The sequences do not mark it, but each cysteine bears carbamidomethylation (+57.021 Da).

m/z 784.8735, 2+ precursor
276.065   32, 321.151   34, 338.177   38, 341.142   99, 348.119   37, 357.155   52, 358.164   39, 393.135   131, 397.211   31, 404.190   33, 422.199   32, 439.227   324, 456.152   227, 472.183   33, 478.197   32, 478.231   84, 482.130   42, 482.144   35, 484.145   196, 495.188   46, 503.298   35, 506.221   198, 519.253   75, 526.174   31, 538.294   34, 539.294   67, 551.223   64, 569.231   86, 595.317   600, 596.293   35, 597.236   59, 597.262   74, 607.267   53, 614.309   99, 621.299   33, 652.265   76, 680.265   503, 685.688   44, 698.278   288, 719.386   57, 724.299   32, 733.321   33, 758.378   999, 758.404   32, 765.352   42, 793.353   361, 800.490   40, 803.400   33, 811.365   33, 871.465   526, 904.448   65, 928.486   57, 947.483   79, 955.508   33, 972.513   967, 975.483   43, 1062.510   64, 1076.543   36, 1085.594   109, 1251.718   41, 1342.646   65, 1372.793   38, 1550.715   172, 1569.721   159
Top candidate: (-17.03)-QPDCLTLYGVTYR (confidence 99%)
Formula: C70H105N17O22S; Theoretical neutral mass: 1567.7341 Da; Precursor error: -1.0 ppm; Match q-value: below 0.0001; Precursor neutral mass: 1567.732 Da; Order taken from the database: Q1-C4, Y12-R13
Fragment matches:
| m/z | ion |
|---|---|
| 758.38 | y6 |
| 972.51 | y8 |
| 595.32 | y5 |
| 871.47 | y7 |
| 680.27 | b6-H2O |
| 793.35 | b7-H2O |
| 439.23 | y3 |
| 698.28 | b6 |
| 456.15 | a4 |
| 484.15 | b4 |
| 1085.59 | y9 |
| 614.31 | y10-H2O++ |
| 1342.65 | y11-H2O |
| 597.24 | b5 |
| 338.18 | y2 |
| 538.29 | y4 |
| 321.15 | y2-NH3 |
| 811.37 | b7 |
| 276.07 | int. DC |
| 422.20 | y3-NH3 |

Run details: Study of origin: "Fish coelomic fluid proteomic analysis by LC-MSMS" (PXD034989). The protease here was trypsin. Run on timsTOF Pro.